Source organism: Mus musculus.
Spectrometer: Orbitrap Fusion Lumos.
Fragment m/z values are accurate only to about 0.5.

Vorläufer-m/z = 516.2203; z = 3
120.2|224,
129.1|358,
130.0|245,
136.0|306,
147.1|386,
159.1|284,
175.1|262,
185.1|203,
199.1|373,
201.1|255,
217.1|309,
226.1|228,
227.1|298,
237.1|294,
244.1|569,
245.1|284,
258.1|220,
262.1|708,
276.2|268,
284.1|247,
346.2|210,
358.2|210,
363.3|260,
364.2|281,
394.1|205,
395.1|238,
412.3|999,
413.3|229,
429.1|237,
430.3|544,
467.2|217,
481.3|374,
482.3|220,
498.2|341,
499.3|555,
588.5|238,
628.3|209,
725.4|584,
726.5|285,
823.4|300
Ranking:
- FNFESVPES(ph)PGEK	secure, 99%
Modified residues: phosphorylation on S9 | Molecular formula: C66H96N15O26P | Monoisotopic mass: 1545.6389 Da | Precursor mass error: +0.1 ppm | Share of listed intensity explained: 38% | From protein: Trafficking protein particle complex subunit 9 (Trappc9, Q3U0M1) | Protein's organism: Mus musculus
Annotated peaks: {"120.2": "immonium F", "129.1": "y1-H2O", "147.1": "y1", "244.1": "b2-H2O", "262.1": "b2", "276.2": "y2", "412.3": "y7++", "430.3": "y4", "499.3": "y5-H3PO4", "823.4": "y7"}